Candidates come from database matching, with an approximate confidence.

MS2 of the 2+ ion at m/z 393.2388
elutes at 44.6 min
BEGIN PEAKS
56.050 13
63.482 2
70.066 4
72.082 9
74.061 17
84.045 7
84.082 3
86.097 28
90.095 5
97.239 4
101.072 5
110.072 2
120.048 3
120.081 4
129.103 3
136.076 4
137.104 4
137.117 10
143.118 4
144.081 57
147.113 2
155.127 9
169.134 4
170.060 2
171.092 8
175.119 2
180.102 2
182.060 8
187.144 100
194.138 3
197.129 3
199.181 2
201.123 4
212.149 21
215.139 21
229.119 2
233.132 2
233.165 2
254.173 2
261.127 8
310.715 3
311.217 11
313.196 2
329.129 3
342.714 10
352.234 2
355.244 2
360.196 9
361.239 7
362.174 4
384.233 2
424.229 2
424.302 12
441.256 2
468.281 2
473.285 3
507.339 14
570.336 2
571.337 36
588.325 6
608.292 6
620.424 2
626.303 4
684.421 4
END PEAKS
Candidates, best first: {"TLM[Oxidation]LVGK[Label:13C(6)15N(2)]": "secure"}
Modifications: oxidation on M3 and a heavy SILAC label on K7; Elemental formula: C28[13C]6H64N6[15N]2O10S; Precursor error: +2.8 ppm; Matched intensity: 64%; Neutral mass: 784.463 Da
Peak labels: 72.082 [immonium V]; 74.061 [a1+]; 86.097 [immonium L/I]; 137.117 [y1-H2O+]; 155.127 [y1+]; 187.144 [a2+]; 194.138 [y2-H2O+]; 197.129 [b2-H2O+]; 212.149 [y2+]; 215.139 [b2+]; 233.132 [int(LM[Oxidation]-CO)]; 261.127 [int(LM[Oxidation])]; 310.715 [y6-CH4SO++]; 311.217 [y3+]; 342.714 [y6++]; 360.196 [int(M[Oxidation]LV)]; 361.239 [precursor-CH4SO++]; 362.174 [b3+]; 384.233 [precursor-H2O++]; 424.302 [y4+]; 507.339 [y5-CH4SO+]; 571.337 [y5+]; 620.424 [y6-CH4SO+]; 684.421 [y6+]

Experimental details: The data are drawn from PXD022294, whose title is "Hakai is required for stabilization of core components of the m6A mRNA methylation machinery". Species: Drosophila melanogaster. Sample details: strain: S2R+; material: cells; silac mix: Hakai knockdown (heavy) vs lacZ control knockdown (light), forward. Proteins were proteolysed with trypsin. Instrument and fragmentation method: Q Exactive Plus, HCD.